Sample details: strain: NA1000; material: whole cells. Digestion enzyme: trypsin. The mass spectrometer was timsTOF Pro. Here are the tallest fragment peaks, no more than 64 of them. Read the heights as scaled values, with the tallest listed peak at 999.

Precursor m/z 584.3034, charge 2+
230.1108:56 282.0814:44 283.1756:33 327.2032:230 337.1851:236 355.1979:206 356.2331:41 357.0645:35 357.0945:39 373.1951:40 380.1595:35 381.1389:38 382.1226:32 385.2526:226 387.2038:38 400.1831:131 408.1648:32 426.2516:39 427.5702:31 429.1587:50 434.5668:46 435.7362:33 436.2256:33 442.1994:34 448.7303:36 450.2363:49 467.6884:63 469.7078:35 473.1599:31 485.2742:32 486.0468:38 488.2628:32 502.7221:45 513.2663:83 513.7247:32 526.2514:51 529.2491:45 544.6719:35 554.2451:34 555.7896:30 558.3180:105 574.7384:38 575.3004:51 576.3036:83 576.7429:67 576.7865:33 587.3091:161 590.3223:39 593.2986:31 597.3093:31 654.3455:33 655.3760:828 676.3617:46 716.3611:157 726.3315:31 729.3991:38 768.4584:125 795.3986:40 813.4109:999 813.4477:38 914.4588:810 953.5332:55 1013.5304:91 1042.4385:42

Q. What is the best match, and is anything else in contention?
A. GPVTPESDPIR
Chance of being right: 99%

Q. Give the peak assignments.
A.
a_4	327.2032
b_4-H2O	337.1851
b_4	355.1979
y_3	385.2526
int. PESD	429.1587
y_8-H2O^2	448.7303
y_10^2	555.7896
parent-H2O^2	575.3004
y_5	587.3091
y_6	716.3611
y_7-H2O	795.3986
y_7	813.4109
y_8	914.4588
y_9	1013.5304
Apparently also in the isolation window: VDGQLPPGVTGK/2 at m/z 584.32, with b_4 400.1831, b_5 513.2663, y_7 655.3760, y_8 768.4584